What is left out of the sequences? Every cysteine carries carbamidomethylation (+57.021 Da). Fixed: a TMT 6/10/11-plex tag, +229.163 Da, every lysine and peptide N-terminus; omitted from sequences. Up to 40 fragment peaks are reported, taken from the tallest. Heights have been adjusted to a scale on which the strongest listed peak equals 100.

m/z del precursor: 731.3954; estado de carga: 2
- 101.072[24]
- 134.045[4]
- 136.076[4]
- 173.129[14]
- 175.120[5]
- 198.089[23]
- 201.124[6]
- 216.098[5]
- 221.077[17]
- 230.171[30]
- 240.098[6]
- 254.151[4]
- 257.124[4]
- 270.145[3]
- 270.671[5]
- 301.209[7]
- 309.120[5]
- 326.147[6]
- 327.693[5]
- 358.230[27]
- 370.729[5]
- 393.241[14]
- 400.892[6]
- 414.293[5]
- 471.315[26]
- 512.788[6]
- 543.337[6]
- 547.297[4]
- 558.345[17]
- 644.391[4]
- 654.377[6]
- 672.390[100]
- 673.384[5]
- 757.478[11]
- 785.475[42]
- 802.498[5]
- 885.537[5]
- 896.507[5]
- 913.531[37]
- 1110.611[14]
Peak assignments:
y1 +D	134.045
y2 +S	221.077
b1 +Q	358.230
b2 +I	471.315
b3 +S	558.345
b4 +N	672.390
b5 +L	785.475
b6 +Q	913.531
b4-H2O	654.377
b6-NH3	896.507
b8-H2O	1110.611
a4	644.391
a5	757.478
a6	885.537
internal IS-CO	173.129
internal QS-H2O	198.089
internal IS	201.124
internal QS	216.098
internal QQ	257.124
Imm-Q	101.072
intact tag	230.171
Interpretation: QISNLQQSISD 99%
Elemental formula: C58[13C]4H105N16[15N]O23 | Calculated mass: 1460.7674 Da | Precursor error: +6.1 ppm | Matched intensity: 80% | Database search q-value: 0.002 | From protein: Keratin, type II cytoskeletal 1 (KRT1, P04264) | Taxon: Homo sapiens | Observed mass: 1460.776 Da | Order not fixed by the main ion series: Q7-I9

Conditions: Biological source: Mus musculus. Conditions of this sample: material: pancreatic islets; extract: acyl-RAC palmitoylated protein enrichment. Peptides were produced with trypsin as the protease. Instrument used: Q Exactive HF.